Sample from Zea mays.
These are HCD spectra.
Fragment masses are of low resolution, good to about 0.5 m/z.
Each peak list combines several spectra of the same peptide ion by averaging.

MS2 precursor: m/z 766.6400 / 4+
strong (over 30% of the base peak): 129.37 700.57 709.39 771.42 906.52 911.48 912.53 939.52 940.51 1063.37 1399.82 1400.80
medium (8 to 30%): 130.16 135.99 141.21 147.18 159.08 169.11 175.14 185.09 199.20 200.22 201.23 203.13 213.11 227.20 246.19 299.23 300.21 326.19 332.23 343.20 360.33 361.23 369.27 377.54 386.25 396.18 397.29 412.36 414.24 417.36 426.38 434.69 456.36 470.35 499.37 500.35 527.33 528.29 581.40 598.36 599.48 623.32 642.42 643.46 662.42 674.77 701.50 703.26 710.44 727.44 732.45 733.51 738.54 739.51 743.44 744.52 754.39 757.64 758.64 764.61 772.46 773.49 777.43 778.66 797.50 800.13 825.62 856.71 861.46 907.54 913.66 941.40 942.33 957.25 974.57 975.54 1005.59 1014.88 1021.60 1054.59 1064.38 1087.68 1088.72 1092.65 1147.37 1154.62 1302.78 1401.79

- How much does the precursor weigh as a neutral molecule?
  Taking the proton mass 1.00728 off the m/z and then multiplying by 4 gives 3062.531 Da.

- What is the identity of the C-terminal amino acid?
  Residue: lysine (K).

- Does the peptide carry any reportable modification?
  No, there is none to report.

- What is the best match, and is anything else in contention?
  1. WRGQNEPAPDSNLAKPPLSVEDTTVDVK | almost certain

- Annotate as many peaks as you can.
  b8 939.52, y13^2+ 700.57, y13 1399.82, b6 771.42, b8 13C 940.51, a8 911.48, y20^2+ 1063.37, y20^3+ 709.39, y13 13C 1400.80, y8 906.52, b6 13C 772.46, y2 246.19, y7 777.43, a6 743.44, b5 642.42, b4 528.29, b6^2+ 386.25, y10 1092.65, y18^2+ 957.25, y1 147.18, y12 1302.78, y9 1005.59, y15^2+ 800.13, y6 662.42, y19^2+ 1014.88, y3 361.23, y8 13C 907.54, y14^2+ 764.61, y22^2+ 1147.37, b8^2+ 470.35, b6-17 754.39, b2 or y3-18 343.20, y16^2+ 856.71, b5 13C 643.46, b2-17 326.19

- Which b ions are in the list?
  b4, b5, b6 and b8.

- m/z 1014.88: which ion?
  The identity of the m/z 1014.88 peak is y19^2+: the last 19 residues (DSNLAKPPLSVEDTTVDVK), charge 2+.

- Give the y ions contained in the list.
  y1, y2, y3, y6, y7, y8, y9, y10, y12, y13, y14, y15, y16, y18, y19, y20 and y22.